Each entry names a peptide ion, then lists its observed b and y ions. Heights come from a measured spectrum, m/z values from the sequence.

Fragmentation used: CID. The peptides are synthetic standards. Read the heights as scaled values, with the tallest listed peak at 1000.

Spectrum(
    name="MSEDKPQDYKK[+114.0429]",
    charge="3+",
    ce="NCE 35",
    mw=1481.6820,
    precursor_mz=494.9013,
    ms2={219.080: (60, "b2"), 261.156: (10, "y1"), 446.730: (10, "y6++"), 463.149: (10, "b4"), 510.777: (40, "y7++"), 552.314: (30, "y3"), 568.291: (90, "y8++"), 632.812: (390, "y9++"), 667.341: (30, "y4"), 676.328: (1000, "y10++"), 892.452: (20, "y6")}
)

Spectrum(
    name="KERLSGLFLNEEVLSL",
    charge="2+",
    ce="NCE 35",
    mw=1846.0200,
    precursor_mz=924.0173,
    ms2={414.246: (20, "b3"), 431.286: (10, "y4"), 522.814: (10, "b9++"), 527.330: (30, "b4"), 560.329: (10, "y5"), 579.835: (30, "b10++"), 614.362: (30, "b5"), 644.356: (50, "b11++"), 671.383: (40, "b6"), 689.372: (10, "y6"), 708.878: (190, "b12++"), 758.412: (630, "b13++"), 784.468: (200, "b7"), 803.415: (20, "y7"), 814.954: (1000, "b14++"), 858.470: (620, "b15++"), 931.536: (120, "b8"), 1044.620: (230, "b9"), 1063.567: (20, "y9"), 1158.663: (110, "b10"), 1287.706: (100, "b11"), 1416.748: (90, "b12"), 1515.817: (70, "b13"), 1589.890: (20, "y14"), 1628.901: (10, "b14"), 1718.932: (20, "y15")}
)

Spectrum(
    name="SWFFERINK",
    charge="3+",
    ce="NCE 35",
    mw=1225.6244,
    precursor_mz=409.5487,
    ms2={274.119: (180, "b2"), 403.730: (40, "y6++"), 477.264: (1000, "y7++"), 570.303: (50, "y8++")}
)

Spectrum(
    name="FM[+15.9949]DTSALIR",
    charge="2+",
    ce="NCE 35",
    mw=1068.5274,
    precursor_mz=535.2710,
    ms2={175.119: (40, "y1"), 288.203: (70, "y2"), 295.111: (180, "b2"), 401.287: (60, "y3"), 410.138: (90, "b3"), 461.737: (100, "y8++"), 472.324: (90, "y4"), 511.186: (60, "b4"), 559.356: (160, "y5"), 598.218: (20, "b5"), 660.404: (170, "y6"), 669.255: (20, "b6"), 775.431: (1000, "y7"), 782.339: (30, "b7"), 895.423: (40, "b8"), 922.466: (40, "y8")}
)

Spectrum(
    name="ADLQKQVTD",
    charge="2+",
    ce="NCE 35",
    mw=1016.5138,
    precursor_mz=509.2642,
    ms2={187.071: (20, "b2"), 235.092: (400, "y2"), 300.155: (80, "b3"), 334.161: (40, "y3"), 392.222: (50, "b7++"), 416.232: (370, "y7++"), 428.214: (260, "b4"), 442.745: (1000, "b8++"), 462.219: (60, "y4"), 473.746: (30, "y8++"), 556.309: (40, "b5"), 590.314: (300, "y5"), 684.367: (100, "b6"), 718.373: (190, "y6"), 783.436: (810, "b7"), 831.457: (60, "y7"), 884.484: (110, "b8")}
)

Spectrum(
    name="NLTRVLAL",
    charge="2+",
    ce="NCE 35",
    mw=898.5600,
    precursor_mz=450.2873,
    ms2={132.102: (89, "y1"), 203.139: (447, "y2"), 228.134: (322, "b2"), 316.223: (54, "y3"), 329.182: (36, "b3"), 349.221: (71, "b6++"), 384.740: (518, "b7++"), 393.266: (71, "y7++"), 415.292: (71, "y4"), 485.283: (54, "b4"), 571.393: (107, "y5"), 584.352: (125, "b5"), 672.440: (1000, "y6"), 697.436: (804, "b6"), 768.473: (447, "b7"), 785.524: (18, "y7")}
)

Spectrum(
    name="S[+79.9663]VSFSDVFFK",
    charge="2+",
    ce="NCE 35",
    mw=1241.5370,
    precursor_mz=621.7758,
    ms2={267.074: (410, "b2"), 294.181: (160, "y2"), 328.176: (30, "y5++"), 354.106: (220, "b3"), 371.692: (80, "y6++"), 441.250: (450, "y3"), 445.226: (30, "y7++"), 488.742: (80, "y8++"), 501.174: (70, "b4"), 538.277: (40, "y9++"), 540.318: (120, "y4"), 588.207: (50, "b5"), 655.345: (190, "y5"), 703.233: (40, "b6"), 742.377: (800, "y6"), 802.302: (80, "b7"), 889.445: (580, "y7"), 949.370: (80, "b8"), 976.477: (1000, "y8"), 1096.439: (90, "b9")}
)

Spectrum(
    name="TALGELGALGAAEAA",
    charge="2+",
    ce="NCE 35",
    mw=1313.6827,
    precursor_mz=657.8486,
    ms2={290.135: (100, "y3"), 343.198: (100, "b4"), 361.172: (100, "y4"), 432.209: (100, "y5"), 472.240: (600, "b5"), 489.230: (800, "y6"), 585.324: (600, "b6"), 602.314: (700, "y7"), 642.346: (400, "b7"), 673.352: (200, "y8"), 713.383: (500, "b8"), 730.373: (400, "y9"), 826.467: (1000, "b9"), 843.457: (800, "y10"), 883.488: (300, "b10"), 954.525: (500, "b11"), 1025.563: (300, "b12"), 1029.521: (200, "y12"), 1154.605: (700, "b13")}
)

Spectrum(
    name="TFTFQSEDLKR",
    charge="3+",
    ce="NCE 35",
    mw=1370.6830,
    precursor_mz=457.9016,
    ms2={208.653: (20, "y3++"), 249.123: (130, "b2"), 350.171: (10, "b3"), 374.203: (10, "y6++"), 438.233: (40, "y7++"), 511.767: (100, "y8++"), 562.291: (1000, "y9++"), 635.825: (40, "y10++")}
)

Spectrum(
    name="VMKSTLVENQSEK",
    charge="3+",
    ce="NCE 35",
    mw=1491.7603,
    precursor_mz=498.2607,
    ms2={147.113: (50, "y1"), 231.116: (80, "b2"), 246.127: (40, "y4++"), 274.149: (10, "b5++"), 276.155: (30, "y2"), 303.148: (50, "y5++"), 330.691: (160, "b6++"), 359.211: (190, "b3"), 363.187: (180, "y3"), 367.669: (160, "y6++"), 380.225: (380, "b7++"), 417.204: (570, "y7++"), 444.747: (250, "b8++"), 446.243: (50, "b4"), 473.746: (90, "y8++"), 491.246: (190, "y4"), 524.269: (20, "y9++"), 547.291: (40, "b5"), 565.797: (60, "b10++"), 567.786: (30, "y10++"), 605.289: (590, "y5"), 609.313: (130, "b11++"), 631.833: (810, "y11++"), 660.375: (710, "b6"), 673.835: (140, "b12++"), 697.353: (360, "y12++"), 734.332: (1000, "y6"), 759.443: (220, "b7"), 833.400: (180, "y7"), 888.486: (50, "b8")}
)